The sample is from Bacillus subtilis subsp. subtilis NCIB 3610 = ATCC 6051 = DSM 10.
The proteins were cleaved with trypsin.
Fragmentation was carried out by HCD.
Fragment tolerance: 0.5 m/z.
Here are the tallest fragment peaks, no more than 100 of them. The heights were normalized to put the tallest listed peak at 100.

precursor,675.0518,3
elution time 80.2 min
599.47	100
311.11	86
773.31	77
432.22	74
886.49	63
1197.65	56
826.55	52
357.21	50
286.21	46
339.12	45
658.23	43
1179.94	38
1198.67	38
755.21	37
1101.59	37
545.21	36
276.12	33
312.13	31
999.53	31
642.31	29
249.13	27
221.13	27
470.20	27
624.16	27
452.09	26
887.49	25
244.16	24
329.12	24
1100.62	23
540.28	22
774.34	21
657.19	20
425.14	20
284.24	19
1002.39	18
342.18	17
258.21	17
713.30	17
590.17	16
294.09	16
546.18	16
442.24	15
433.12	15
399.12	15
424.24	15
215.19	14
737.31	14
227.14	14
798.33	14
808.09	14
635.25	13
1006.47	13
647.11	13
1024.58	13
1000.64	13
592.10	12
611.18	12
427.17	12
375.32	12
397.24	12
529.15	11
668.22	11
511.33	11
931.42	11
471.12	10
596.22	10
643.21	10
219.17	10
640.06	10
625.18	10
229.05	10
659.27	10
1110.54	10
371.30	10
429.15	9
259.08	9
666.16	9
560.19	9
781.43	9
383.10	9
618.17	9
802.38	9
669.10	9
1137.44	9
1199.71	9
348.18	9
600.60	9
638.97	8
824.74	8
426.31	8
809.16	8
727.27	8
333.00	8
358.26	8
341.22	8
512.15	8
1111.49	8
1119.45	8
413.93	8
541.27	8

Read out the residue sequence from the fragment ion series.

The precursor ion at m/z 675.0518 carries charge 3+, so its neutral mass is 2022.134 Da.

y series, C-terminal residue first, counted from water plus a proton (19.018):
y2 276.12: +257.10 = perhaps A + W, or C(+57.02) + P, or E + K/Q, or R + T (order unknown)
y3 375.32: +99.20 = V
y4 432.22: +56.90 = G
y5 545.21: +112.99 = L/I
y6 658.23: +113.02 = L/I
y7 773.31: +115.08 = D
y8 886.49: +113.18 = L/I
y9 999.53: +113.04 = L/I
y10 1100.62: +101.09 = T
y11 1197.65: +97.03 = P
From the final y ion to the full peptide (MH+): 825.49 = an open gap

Reading from the N-terminal end, the b series starts at a proton (1.007):
b(n) 244.16: +243.15 = perhaps D + K/Q, or E + N, or G + W, or R + S (order unknown)
b(n) 357.21: +113.05 = L/I
b(n) 470.20: +112.99 = L/I
b(n) 642.31: +172.11 = perhaps A + T, or D + G (order unknown)
b(n) 755.21: +112.90 = L/I
b(n) 826.55: +71.34 = A
b(n) 1024.58: +198.03 = perhaps P + T, or V + V (order unknown)
b(n) 1137.44: +112.86 = L/I

From these steps alone: <243.15>LL<172.11>LAPTLLDLLGV<257.10>. Each L may be isoleucine.

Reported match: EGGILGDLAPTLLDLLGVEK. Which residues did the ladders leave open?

- EGG: calculated 243.086, observed 243.15
- GD: calculated 172.048, observed 172.11
- EK: calculated 257.138, observed 257.10
The peptide's calculated mass is 2022.125 Da.

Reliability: 99%
Peak annotations: b3 at 244.16 | y2 at 276.12 | b4-H2O at 339.12 | b4 at 357.21 | b4+i at 358.26 | y3 at 375.32 | y4 at 432.22 | y4+i at 433.12 | b5 at 470.20 | b5+i at 471.12 | y5 at 545.21 | y5+i at 546.18 | y11(2+) at 599.47 | b7 at 642.31 | b7+i at 643.21 | y6 at 658.23 | y6+i at 659.27 | b8-H2O at 737.31 | b8 at 755.21 | y7 at 773.31 | y7+i at 774.34 | b9 at 826.55 | y8 at 886.49 | y8+i at 887.49 | y9 at 999.53 | y9+i at 1000.64 | b11 at 1024.58 | y10 at 1100.62 | b12-H2O at 1119.45 | b12 at 1137.44 | y11 at 1197.65 | y11+i at 1198.67